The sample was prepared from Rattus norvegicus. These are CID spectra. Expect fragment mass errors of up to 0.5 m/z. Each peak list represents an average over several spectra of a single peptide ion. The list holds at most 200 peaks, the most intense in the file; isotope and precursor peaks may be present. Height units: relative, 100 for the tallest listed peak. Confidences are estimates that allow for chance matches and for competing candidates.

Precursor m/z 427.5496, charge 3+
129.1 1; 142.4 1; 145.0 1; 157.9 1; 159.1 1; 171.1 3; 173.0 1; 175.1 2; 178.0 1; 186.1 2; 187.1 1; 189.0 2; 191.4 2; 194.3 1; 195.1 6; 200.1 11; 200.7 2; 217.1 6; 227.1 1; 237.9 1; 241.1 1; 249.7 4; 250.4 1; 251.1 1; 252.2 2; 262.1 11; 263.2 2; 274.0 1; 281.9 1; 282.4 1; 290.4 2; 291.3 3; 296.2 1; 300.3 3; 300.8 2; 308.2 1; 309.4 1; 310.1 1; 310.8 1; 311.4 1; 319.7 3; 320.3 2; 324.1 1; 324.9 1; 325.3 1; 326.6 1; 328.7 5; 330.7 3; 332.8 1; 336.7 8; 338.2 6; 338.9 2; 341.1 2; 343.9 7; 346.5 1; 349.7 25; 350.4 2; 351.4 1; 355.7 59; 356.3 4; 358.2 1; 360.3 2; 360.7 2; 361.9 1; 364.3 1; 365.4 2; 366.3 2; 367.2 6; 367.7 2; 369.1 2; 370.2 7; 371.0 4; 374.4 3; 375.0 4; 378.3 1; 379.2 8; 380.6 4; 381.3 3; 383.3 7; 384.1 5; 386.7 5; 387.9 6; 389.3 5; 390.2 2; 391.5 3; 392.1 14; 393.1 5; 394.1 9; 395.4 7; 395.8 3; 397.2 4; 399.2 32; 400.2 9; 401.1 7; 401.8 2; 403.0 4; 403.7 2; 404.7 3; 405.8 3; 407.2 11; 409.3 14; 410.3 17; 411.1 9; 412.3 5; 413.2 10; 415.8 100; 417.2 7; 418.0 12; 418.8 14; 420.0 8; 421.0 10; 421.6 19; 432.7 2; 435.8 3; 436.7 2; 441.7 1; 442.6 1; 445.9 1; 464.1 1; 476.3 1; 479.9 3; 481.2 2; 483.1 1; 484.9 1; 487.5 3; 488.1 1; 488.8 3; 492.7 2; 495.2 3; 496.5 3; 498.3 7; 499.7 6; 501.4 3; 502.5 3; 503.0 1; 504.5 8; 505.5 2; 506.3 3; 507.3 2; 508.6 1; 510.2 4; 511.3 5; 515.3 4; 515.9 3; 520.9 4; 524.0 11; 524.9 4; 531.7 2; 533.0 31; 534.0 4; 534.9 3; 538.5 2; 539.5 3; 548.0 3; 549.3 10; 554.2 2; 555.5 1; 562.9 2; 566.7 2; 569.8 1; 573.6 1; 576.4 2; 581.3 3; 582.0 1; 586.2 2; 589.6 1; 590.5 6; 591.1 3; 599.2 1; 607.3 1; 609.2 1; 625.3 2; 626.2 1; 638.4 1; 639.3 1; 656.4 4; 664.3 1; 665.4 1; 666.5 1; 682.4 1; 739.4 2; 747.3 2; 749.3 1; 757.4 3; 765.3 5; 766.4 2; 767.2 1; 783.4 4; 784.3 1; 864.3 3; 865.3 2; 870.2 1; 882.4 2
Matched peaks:
175.1,y1
217.1,b2
262.1,y2
355.7,y10^3
392.1,b8^2
394.1,y11^3 or b4-17
399.2,y3
400.2,y3 M+1
421.6,precursor-18^3
498.3,y4
524.0,y10-18^2 or b5
533.0,y10^2
656.4,y6
757.4,y7
783.4,b8
784.3,b8 M+1
882.4,b9
Top hit: TDGHLTGTVHSR
Certainty: 99%
PTMs: none
Chemical formula: C52H85N19O19
Source protein: N-acyl-aromatic-L-amino acid amidohydrolase (carboxylate-forming) (Acy3, Q5M876)
Position in protein: 235-246